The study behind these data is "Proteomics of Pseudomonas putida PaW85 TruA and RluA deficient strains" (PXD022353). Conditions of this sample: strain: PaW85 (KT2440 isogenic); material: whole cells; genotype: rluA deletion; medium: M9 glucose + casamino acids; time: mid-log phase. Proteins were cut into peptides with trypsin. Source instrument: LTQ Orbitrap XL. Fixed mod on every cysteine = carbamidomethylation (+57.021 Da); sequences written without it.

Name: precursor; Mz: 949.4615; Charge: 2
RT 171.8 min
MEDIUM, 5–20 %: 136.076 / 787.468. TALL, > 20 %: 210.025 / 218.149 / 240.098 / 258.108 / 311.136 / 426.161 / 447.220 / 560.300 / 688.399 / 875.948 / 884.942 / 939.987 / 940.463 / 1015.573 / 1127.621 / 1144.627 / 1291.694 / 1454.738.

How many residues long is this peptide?
17 residues in total.

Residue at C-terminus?
K (lysine).

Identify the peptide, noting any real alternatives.
EQADYFEEVVKIGGDAK - 99%

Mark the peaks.
Imm-Y = 136.076; y2+ = 218.149; b2-H2O+ = 240.098; b2+ = 258.108; b3-H2O+ = 311.136; b4-H2O+ = 426.161; y5+ = 447.220; y6+ = 560.300; y7+ = 688.399; y8+ = 787.468; y16-H2O++ = 875.948; y16++ = 884.942; parent-H2O++ = 940.463; y10+ = 1015.573; y11+ = 1144.627; y12+ = 1291.694; y13+ = 1454.738

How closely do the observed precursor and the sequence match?
Calculated m/z: 949.4625; error: -1.1 ppm.

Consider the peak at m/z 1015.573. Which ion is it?
The ion y10+ accounts for m/z 1015.573: the last 10 residues (EVVKIGGDAK), charge 1+.